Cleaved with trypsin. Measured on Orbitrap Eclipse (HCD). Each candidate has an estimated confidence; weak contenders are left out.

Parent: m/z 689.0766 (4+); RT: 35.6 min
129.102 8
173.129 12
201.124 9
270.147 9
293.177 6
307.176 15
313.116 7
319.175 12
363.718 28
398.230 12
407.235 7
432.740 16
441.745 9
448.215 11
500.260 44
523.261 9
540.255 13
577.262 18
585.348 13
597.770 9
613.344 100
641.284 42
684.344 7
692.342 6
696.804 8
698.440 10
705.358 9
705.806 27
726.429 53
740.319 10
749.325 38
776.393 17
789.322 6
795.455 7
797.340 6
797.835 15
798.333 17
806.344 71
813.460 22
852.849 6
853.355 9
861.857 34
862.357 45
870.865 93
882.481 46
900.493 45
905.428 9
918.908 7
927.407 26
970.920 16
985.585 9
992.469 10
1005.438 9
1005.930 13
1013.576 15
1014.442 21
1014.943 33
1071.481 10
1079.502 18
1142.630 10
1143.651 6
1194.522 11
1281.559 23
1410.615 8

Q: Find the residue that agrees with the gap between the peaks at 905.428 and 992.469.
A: Gap 87.041: serine (S), residue mass 87.032.

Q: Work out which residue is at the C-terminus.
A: R, arginine.

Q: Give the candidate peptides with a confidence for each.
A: {"RASQGLLSSIENSESDSSEAKEEGSR": "99%"}

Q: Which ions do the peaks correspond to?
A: int LS-CO (173.13), int LS (201.12), b6^2+ (307.18), y3 (319.18), b7^2+ (363.72), b8-H2O^2+ (398.23), b8^2+ (407.24), b9-H2O^2+ (441.75), y4 (448.22), b5 (500.26), y10^2+ (540.26), y5 (577.26), a6 (585.35), y11^2+ (597.77), b6 (613.34), y12^2+ (641.28), y13-H2O^2+ (696.80), y6 (705.36), y13^2+ (705.81), b7 (726.43), y14-H2O^2+ (740.32), y14^2+ (749.33), y7 (776.39), b8-H2O (795.46), y15-H2O^2+ (797.34), y15-NH3^2+ (797.84), y15-NH3^2+ iso1 (798.33), y15^2+ (806.34), b8 (813.46), y16-H2O^2+ (861.86), y16-NH3^2+ (862.36), y16^2+ (870.87), b9-H2O (882.48), b9 (900.49), y8 (905.43), y17^2+ (927.41), y18^2+ (970.92), a10 (985.59), y9 (992.47), y19-H2O^2+ (1005.44), y19-NH3^2+ (1005.93), b10 (1013.58), y19^2+ (1014.44), y19^2+ iso1 (1014.94), y10 (1079.50), b11 (1142.63), y11 (1194.52), y12 (1281.56), y13 (1410.62)

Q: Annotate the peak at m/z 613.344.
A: m/z 613.344 corresponds to b6, i.e. the first 6 residues (RASQGL), charge 1+.

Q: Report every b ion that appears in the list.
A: b5, b6, b7, b8, b9, b10 and b11.

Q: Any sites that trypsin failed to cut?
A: The chain stayed uncut after R1 and K21, which makes 2.

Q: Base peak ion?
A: m/z 613.344 = b6; the first 6 residues (RASQGL), charge 1+.